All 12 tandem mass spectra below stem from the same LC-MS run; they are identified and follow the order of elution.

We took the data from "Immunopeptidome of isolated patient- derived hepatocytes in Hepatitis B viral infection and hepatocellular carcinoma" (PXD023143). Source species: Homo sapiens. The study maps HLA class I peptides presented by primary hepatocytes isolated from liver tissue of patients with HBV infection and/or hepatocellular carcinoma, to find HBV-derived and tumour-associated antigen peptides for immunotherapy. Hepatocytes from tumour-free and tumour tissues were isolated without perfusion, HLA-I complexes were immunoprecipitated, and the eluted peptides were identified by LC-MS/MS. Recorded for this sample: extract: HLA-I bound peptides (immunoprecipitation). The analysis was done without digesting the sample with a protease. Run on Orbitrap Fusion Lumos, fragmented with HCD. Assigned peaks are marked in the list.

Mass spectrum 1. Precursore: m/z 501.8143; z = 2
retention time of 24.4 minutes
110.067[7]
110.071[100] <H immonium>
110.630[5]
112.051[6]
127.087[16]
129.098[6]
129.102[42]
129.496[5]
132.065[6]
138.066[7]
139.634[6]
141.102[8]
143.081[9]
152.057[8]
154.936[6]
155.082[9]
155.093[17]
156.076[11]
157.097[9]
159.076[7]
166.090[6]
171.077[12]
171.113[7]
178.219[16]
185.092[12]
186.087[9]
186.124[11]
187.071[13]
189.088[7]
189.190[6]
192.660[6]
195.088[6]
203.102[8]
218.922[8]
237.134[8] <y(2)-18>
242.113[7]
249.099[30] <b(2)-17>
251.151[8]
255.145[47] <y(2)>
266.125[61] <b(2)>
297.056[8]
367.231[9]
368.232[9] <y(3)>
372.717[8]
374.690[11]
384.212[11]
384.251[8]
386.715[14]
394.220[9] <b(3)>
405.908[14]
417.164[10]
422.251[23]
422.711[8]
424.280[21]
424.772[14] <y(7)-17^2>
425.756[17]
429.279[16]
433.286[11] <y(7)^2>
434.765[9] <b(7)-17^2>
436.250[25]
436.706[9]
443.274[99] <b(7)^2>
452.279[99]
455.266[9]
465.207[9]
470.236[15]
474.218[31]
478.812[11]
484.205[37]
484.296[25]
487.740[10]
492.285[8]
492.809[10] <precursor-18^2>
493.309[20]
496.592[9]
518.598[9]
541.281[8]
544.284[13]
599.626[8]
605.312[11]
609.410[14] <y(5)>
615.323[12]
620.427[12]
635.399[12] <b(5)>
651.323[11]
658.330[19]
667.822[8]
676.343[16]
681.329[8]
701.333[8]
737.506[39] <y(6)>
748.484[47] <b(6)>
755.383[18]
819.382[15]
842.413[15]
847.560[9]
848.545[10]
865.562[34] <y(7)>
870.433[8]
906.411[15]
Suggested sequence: HQKKILHV
Confidence: 0.99
Other contenders: nothing close
Precursor error: +0.6 ppm
Species: Homo sapiens

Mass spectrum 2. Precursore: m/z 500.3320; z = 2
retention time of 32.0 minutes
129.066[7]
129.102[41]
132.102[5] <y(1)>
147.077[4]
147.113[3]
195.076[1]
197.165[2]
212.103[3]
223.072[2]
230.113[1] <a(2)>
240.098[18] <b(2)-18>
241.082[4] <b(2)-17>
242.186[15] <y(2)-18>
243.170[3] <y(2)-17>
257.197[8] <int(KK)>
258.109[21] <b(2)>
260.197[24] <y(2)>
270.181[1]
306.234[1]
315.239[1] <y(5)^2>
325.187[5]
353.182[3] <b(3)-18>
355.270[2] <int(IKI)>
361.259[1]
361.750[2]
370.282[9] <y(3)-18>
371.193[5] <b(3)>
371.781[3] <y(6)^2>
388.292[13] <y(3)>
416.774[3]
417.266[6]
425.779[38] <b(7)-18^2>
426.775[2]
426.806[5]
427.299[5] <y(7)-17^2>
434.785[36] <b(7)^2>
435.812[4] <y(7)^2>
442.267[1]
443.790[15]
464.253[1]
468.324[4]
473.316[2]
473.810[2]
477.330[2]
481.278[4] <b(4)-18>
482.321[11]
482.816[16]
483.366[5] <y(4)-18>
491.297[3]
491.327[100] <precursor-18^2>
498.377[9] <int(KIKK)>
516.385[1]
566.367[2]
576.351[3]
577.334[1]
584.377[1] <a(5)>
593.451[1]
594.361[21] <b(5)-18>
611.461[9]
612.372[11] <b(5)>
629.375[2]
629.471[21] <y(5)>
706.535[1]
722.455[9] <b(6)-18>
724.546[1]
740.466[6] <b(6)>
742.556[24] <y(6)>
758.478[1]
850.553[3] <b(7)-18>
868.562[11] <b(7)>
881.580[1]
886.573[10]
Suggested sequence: EQIKIKKI
Confidence: 0.99
Other contenders: nothing close
Precursor error: +0.6 ppm
Species: Homo sapiens

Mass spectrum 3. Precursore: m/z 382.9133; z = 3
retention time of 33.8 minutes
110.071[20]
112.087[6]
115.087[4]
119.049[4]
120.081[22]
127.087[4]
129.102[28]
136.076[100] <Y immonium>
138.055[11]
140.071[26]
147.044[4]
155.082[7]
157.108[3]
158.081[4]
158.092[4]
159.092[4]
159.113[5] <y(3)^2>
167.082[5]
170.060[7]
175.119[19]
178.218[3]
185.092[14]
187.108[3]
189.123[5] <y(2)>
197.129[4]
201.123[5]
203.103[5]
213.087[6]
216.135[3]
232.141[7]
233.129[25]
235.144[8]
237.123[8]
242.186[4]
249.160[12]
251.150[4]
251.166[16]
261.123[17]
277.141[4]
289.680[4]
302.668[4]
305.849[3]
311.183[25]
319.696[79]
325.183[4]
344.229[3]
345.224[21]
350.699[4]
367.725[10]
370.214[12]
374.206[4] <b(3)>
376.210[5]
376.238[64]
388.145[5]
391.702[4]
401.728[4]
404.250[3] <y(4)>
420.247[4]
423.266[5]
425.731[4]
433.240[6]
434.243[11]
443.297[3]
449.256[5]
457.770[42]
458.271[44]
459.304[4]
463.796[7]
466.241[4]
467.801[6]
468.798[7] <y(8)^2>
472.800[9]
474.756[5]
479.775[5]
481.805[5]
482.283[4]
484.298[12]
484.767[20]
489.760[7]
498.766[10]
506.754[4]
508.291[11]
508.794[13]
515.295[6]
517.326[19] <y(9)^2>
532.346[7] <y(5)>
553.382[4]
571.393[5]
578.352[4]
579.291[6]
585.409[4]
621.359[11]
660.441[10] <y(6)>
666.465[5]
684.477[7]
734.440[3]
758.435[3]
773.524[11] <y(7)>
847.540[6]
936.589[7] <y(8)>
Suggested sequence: IPYLKKSKVA
Confidence: 0.99
Other contenders: nothing close
Precursor error: +0.7 ppm
Species: Homo sapiens

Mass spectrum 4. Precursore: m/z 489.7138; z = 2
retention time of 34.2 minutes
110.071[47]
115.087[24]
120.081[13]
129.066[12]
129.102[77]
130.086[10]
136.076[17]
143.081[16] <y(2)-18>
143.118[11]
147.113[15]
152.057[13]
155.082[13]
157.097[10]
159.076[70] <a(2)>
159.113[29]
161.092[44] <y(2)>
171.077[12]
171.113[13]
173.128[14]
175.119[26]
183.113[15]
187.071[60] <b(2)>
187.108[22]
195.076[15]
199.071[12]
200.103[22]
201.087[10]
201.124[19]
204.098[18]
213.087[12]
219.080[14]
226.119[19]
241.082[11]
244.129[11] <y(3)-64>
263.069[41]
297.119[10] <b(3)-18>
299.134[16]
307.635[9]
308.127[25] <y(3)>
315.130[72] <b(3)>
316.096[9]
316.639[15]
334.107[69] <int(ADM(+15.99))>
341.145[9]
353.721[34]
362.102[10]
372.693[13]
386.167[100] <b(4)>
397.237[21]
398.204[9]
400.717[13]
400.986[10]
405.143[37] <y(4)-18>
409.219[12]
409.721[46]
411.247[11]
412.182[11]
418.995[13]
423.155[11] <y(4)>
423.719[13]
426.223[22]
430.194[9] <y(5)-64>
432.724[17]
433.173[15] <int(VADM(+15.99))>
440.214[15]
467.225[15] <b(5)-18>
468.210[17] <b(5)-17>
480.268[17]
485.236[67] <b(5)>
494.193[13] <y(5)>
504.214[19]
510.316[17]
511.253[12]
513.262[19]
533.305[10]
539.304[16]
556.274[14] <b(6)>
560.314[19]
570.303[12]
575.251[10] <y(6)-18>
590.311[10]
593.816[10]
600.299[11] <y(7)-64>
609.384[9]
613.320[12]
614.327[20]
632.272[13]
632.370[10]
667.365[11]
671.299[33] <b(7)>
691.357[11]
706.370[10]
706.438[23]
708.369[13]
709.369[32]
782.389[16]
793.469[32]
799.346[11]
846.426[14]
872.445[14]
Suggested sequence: DAQAVADM(+15.99)AA
Confidence: 0.99
Other contenders: nothing close
Precursor error: +0.6 ppm
Species: Homo sapiens

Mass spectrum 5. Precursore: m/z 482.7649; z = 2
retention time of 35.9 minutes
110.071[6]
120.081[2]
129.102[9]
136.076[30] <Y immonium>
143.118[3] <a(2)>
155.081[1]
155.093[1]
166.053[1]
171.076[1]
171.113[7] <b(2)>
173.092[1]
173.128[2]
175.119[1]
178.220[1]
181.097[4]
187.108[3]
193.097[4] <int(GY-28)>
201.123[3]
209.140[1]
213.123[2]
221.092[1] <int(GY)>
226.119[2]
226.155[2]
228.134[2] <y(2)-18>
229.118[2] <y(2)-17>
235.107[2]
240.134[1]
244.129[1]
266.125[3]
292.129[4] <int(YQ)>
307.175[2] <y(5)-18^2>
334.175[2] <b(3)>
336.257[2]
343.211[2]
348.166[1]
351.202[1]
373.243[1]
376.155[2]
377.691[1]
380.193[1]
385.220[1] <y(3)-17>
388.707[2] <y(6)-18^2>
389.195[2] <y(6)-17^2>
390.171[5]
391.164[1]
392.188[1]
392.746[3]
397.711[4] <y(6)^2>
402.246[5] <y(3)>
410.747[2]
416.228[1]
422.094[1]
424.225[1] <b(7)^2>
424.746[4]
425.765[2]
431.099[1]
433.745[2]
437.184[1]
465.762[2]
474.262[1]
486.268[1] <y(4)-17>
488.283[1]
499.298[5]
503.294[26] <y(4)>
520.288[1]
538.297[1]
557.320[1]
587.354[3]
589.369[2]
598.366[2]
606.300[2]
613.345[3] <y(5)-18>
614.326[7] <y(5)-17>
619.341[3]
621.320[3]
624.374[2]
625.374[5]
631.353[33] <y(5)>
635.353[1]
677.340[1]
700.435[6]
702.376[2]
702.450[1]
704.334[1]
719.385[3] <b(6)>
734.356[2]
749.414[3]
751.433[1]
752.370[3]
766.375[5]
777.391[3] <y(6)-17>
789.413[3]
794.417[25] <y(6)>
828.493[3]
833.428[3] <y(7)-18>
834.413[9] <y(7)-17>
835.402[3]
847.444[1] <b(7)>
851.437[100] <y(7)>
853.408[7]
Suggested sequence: IGYQTRQV
Confidence: 0.99
Other contenders: nothing close
Precursor error: +1.5 ppm
Species: Homo sapiens

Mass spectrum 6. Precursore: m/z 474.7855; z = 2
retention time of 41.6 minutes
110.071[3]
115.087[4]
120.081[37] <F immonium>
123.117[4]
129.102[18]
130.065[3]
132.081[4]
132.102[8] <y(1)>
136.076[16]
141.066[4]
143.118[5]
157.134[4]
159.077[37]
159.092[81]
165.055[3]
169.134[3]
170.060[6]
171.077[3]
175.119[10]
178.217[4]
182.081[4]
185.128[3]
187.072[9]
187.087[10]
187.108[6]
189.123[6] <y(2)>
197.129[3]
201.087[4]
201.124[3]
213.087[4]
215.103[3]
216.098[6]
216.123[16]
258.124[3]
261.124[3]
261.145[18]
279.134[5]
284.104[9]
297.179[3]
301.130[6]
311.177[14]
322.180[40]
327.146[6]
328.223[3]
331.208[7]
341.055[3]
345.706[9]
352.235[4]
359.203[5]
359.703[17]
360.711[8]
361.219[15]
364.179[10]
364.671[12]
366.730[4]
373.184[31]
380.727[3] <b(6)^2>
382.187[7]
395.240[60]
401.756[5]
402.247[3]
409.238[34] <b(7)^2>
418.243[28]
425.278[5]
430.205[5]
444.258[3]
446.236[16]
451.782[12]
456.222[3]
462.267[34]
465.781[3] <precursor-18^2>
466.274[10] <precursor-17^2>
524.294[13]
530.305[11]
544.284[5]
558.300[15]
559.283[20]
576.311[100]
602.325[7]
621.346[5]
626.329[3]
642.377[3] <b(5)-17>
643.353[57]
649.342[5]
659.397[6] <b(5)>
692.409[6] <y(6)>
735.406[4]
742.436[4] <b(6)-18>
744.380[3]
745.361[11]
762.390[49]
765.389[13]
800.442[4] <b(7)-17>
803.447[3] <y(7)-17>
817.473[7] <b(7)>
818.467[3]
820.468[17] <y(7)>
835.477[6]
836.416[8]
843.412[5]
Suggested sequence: KQRVFTGI
Confidence: 0.90
Other contenders: nothing close
Precursor error: +1.3 ppm
Species: Homo sapiens

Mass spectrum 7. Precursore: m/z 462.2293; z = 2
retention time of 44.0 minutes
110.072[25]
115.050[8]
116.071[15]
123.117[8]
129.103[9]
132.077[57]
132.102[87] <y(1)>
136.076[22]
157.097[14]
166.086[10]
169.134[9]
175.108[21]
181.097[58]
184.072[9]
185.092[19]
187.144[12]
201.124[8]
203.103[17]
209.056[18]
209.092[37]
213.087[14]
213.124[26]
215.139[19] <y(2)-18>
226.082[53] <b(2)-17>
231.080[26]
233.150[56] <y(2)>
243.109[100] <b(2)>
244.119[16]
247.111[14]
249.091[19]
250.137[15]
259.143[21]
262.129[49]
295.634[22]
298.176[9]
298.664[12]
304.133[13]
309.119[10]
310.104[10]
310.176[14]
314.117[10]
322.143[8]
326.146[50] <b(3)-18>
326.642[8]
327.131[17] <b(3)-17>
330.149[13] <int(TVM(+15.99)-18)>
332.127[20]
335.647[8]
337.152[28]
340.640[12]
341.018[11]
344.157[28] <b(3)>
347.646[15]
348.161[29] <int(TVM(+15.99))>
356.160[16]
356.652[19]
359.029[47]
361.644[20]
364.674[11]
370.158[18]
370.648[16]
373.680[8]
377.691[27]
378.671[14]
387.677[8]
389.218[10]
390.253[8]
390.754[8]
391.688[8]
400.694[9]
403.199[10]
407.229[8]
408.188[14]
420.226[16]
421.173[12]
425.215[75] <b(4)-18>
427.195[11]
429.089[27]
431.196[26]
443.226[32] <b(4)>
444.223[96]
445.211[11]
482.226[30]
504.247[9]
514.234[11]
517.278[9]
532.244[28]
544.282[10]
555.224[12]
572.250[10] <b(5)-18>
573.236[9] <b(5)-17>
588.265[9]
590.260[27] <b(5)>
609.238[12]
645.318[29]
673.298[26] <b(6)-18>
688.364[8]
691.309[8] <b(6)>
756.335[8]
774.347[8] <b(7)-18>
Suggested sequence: NQTVM(+15.99)TTI
Confidence: 0.99
Other contenders: nothing close
Precursor error: +1.2 ppm
Species: Homo sapiens

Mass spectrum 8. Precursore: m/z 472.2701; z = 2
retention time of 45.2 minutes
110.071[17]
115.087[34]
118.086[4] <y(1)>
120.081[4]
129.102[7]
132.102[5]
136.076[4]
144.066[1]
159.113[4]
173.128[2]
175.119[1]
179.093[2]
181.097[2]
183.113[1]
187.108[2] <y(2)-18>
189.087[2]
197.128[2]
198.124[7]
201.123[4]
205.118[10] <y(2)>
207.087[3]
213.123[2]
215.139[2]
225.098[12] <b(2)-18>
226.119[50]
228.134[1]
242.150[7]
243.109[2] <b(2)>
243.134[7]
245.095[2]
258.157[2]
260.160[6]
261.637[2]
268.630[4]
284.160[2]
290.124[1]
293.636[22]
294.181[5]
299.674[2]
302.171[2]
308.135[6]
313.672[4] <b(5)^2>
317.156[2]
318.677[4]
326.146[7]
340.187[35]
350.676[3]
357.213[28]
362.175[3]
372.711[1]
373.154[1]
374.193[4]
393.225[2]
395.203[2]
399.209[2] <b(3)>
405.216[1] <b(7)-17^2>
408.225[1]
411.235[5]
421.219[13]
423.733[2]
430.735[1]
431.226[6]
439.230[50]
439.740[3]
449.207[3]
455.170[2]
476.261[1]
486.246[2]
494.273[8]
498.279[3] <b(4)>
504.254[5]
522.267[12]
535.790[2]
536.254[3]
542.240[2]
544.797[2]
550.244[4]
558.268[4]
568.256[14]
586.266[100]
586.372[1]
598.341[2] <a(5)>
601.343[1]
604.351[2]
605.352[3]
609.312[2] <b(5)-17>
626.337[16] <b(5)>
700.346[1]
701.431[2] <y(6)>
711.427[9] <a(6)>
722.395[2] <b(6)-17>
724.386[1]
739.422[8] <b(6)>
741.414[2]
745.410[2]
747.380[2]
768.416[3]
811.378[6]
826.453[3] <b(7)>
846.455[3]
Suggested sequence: NQRVQISV
Confidence: 0.90
Other contenders: nothing close
Precursor error: +1.0 ppm
Species: Homo sapiens

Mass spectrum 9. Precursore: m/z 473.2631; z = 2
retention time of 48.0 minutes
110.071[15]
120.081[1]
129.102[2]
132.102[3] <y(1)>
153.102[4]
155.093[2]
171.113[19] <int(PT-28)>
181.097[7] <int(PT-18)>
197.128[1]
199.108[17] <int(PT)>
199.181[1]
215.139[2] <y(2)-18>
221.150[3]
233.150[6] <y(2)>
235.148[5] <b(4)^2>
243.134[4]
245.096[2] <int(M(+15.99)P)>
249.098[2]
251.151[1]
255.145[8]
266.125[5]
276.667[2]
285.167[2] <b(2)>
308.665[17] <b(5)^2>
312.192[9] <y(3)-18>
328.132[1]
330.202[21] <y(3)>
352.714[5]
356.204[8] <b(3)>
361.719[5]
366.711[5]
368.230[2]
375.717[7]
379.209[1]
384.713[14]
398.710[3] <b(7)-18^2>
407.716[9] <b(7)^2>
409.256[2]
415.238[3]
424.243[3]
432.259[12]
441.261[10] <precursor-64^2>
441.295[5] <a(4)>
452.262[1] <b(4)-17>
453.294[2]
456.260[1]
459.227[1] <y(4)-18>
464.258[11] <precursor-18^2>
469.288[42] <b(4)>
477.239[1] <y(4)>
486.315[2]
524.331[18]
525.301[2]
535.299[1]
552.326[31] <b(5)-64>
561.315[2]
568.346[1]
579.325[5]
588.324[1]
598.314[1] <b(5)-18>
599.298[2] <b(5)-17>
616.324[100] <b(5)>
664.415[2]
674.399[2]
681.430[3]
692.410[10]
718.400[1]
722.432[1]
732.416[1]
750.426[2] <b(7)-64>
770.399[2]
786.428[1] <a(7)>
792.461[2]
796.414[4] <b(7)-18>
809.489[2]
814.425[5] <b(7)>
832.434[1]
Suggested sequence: RQALM(+15.99)PTL
Confidence: 0.99
Other contenders: nothing close
Precursor error: +0.3 ppm
Likely interfering peptide: HQITVLHV, charge 2, m/z 473.78; its peaks: y(2) 255.145, b(2) 266.125, y(3) 368.230, b(3) 379.209, y(5) 568.346, b(5) 579.325, y(6) 681.430, b(6) 692.410, y(7) 809.489

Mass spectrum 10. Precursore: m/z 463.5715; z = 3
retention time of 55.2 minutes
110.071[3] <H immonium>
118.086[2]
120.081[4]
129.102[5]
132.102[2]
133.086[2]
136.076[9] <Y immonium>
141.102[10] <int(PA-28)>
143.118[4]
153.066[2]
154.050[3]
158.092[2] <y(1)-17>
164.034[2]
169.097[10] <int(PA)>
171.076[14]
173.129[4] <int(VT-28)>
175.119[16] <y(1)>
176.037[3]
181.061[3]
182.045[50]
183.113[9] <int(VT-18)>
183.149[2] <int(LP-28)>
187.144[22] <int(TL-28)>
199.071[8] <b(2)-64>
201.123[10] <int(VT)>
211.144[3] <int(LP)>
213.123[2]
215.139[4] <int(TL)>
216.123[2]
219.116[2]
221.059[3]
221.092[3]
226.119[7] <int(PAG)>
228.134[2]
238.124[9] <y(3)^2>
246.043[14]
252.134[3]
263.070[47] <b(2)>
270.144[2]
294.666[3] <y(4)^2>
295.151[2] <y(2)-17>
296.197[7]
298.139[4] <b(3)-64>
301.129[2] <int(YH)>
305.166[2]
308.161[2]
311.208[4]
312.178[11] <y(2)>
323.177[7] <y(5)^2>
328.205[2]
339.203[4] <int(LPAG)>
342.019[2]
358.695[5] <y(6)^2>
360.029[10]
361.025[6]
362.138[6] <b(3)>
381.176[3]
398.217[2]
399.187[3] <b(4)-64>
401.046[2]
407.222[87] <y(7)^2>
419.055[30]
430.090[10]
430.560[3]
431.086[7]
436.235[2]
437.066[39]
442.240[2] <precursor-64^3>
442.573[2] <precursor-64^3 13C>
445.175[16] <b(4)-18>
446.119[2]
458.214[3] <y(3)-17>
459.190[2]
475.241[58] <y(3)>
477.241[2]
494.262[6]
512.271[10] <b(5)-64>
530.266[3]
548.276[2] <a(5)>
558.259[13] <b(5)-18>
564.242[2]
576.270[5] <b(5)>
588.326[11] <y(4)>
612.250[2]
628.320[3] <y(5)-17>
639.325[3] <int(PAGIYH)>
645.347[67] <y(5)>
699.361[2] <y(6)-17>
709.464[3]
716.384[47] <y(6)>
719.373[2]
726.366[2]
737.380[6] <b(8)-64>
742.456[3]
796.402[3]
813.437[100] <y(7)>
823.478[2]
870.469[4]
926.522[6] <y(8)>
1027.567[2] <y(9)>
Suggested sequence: DM(+15.99)VTLPAGIYHR
Confidence: 0.99
Other contenders: nothing close
Precursor error: +0.6 ppm
Species: Homo sapiens

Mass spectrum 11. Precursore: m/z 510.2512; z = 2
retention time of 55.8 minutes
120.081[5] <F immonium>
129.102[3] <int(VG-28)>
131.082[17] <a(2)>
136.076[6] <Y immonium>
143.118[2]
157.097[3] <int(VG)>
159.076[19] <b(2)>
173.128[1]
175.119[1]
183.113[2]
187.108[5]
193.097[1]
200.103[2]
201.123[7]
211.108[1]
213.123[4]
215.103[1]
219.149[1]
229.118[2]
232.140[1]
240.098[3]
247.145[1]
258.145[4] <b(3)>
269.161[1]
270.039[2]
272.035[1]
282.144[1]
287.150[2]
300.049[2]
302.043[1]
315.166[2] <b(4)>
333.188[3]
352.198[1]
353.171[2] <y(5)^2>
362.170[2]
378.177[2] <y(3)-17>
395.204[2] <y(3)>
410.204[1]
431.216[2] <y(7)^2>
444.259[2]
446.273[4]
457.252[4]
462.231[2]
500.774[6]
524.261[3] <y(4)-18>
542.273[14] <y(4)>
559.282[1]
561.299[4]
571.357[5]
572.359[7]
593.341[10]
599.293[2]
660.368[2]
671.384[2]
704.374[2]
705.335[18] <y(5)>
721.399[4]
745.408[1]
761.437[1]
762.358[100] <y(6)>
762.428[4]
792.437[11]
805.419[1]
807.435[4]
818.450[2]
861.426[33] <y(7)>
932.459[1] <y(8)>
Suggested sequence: SAVGYFRGY
Confidence: 0.99
Other contenders: nothing close
Precursor error: +0.6 ppm
Species: Homo sapiens
Likely interfering peptide: EVAQFLTGR, charge 2, m/z 510.78; its peaks: y(1) 175.119, b(2) 229.118, y(2) 232.140, y(3) 333.188, y(4) 446.273, y(5) 593.341, y(6) 721.399, y(7) 792.437

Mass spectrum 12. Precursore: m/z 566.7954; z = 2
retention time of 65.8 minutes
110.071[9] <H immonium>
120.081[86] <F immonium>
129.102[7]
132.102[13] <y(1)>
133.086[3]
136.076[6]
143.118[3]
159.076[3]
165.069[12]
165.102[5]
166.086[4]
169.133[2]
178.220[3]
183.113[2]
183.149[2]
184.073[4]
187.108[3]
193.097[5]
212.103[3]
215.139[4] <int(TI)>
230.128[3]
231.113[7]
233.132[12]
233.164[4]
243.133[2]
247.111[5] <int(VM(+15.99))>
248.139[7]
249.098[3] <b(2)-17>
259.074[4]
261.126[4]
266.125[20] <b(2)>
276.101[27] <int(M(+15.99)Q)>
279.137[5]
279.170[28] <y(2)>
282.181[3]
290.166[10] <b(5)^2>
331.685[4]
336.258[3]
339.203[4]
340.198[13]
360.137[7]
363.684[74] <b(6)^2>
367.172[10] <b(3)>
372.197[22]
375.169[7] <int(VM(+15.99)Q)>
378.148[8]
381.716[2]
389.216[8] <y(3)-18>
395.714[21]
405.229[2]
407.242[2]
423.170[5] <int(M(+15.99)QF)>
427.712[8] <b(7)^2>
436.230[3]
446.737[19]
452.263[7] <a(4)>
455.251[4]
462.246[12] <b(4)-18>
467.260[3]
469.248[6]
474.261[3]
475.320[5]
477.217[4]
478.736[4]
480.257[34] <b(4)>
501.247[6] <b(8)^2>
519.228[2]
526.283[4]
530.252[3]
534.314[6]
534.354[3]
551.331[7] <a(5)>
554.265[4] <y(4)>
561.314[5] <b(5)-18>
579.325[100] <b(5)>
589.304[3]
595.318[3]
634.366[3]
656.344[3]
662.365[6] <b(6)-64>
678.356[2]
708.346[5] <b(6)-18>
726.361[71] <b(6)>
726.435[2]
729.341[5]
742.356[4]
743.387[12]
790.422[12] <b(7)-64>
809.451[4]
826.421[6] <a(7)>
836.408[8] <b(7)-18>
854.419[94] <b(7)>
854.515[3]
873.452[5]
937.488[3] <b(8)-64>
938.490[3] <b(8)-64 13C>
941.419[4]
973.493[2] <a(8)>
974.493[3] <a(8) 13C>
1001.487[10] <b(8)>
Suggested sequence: HQTIVM(+15.99)QFI
Confidence: 0.99
Other contenders: nothing close
Precursor error: +1.4 ppm
Species: Homo sapiens